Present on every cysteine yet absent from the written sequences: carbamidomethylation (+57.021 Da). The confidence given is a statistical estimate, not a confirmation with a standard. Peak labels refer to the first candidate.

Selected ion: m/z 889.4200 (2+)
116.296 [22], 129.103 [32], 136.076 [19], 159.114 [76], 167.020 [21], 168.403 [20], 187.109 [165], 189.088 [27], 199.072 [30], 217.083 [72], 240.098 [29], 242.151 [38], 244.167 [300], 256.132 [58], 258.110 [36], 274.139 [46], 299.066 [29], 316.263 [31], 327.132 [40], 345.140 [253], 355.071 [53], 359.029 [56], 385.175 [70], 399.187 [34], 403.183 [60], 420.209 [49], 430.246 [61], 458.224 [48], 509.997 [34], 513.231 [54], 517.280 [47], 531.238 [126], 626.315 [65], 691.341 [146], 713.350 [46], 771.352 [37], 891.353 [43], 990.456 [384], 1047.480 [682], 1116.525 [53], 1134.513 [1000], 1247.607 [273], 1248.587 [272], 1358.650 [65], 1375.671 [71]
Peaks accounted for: 244.167 y2, 430.246 y3, 517.280 y4, 691.341 y6, 990.456 y9, 1047.480 y10, 1134.513 y11, 1247.607 y12, 1375.671 y13, 187.109 b2, 274.139 b3, 403.183 b4, 531.238 b5, 129.103 y1-H2O, 256.132 b3-H2O, 385.175 b4-H2O, 513.231 b5-H2O, 626.315 b6-H2O, 713.350 b7-H2O, 771.352 b8-NH3, 159.114 a2, 189.088 internal SE-CO, 199.072 internal SE-H2O, 217.083 internal SE, 240.098 internal EQ-H2O, 242.151 internal QL, 258.110 internal EQ, 327.132 internal SEQ-H2O, 345.140 internal SEQ, 458.224 internal SEQL
Best hit: SVSEQLSGPSDSSSWPK (confident)
Precursor error: +5.0 ppm; Share of listed intensity explained: 85%; Source protein: Little elongation complex subunit 2 (ICE2, Q659A1); Position in protein: 678-694; Organism: Homo sapiens; Precursor neutral mass: 1776.825 Da; Stretches of unproven order: S1-V2, P9-D11, P16-K17

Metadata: The sample was taken from Homo sapiens. Ion dissociation was performed by HCD.